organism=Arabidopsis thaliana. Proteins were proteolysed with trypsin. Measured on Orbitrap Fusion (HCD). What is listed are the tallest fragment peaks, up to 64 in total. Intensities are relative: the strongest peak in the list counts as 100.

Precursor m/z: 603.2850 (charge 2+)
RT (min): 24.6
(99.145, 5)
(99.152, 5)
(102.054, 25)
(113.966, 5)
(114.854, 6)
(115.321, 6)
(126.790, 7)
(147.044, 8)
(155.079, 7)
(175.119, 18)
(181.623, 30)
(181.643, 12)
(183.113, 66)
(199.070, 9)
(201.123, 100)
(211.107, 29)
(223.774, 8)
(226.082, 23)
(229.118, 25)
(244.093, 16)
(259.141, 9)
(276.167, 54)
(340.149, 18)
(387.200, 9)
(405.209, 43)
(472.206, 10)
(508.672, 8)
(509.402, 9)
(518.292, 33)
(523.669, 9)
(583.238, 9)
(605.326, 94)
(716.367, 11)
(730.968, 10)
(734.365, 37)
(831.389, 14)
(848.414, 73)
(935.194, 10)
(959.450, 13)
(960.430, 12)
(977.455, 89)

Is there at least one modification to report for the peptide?
None.

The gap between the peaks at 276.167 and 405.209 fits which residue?
The gap amounts to 129.042; the matching residue is glutamate (E) at residue mass 129.043.

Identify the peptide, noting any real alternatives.
EVENESLETR
How sure: high

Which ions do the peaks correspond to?
201.123	a(2)
605.326	y(5)
977.455	y(8)
848.414	y(7)
276.167	y(2)
405.209	y(3)
734.365	y(6)
518.292	y(4)
211.107	b(2)-H2O
229.118	b(2)
102.054	a(1)
226.082	int(EN-H2O)
340.149	b(3)-H2O
175.119	y(1)
244.093	int(EN)
831.389	y(7)-NH3
959.450	y(8)-H2O
960.430	y(8)-NH3
472.206	b(4)
387.200	y(3)-H2O
583.238	b(5)-H2O
259.141	y(2)-NH3

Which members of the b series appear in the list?
b2 and b4.

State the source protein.
(thale cress) hypothetical protein (AT9943_LOCUS22579, A0A7G2FHF4), residues 92 to 101; the same sequence is also encoded elsewhere (other genes: 3).

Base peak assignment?
For m/z 201.123, the assignment is a(2): the first 2 residues (EV), charge 1+, minus CO.

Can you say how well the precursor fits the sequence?
theoretical_mz=603.2859; error=-1.4 ppm.